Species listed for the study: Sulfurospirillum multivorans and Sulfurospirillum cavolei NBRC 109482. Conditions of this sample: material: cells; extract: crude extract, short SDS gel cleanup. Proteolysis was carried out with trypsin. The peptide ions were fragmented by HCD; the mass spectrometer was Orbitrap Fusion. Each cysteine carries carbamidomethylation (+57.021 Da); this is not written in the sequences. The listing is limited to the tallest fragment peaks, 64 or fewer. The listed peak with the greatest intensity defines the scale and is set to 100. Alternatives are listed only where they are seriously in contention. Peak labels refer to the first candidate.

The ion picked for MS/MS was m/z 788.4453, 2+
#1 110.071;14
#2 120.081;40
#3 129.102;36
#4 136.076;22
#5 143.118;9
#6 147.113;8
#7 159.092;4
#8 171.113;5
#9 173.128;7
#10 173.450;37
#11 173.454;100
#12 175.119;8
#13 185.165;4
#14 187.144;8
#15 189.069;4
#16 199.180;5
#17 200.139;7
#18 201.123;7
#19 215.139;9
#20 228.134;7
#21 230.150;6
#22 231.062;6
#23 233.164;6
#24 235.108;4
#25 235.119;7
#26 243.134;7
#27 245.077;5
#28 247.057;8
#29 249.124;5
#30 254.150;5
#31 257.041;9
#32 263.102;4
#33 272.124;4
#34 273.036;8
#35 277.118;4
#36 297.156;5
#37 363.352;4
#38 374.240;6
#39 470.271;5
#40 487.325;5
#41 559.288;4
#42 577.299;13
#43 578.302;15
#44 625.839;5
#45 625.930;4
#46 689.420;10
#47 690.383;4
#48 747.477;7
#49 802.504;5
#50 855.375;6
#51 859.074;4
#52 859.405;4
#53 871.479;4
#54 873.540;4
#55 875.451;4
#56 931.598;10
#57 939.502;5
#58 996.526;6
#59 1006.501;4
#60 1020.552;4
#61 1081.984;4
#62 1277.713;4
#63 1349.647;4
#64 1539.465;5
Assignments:
ion	m/z
y1	147.113
y3	374.240
y4	487.325
y6	747.477
y8	931.598
b2	189.069
y1-H2O	129.102
F immonium	120.081
Sequence: GMLEDVALFIINLK
Estimated probability: 90%
Modifications: none
Chemical formula: C73H122N16O20S
Share of listed intensity explained: 19%
Cleavages seen: 6 of 13
Precursor neutral mass: 1574.876 Da
Order not fixed by the main ion series: G1-M2, L3-V6, A7-L8, F9-I10, N12-L13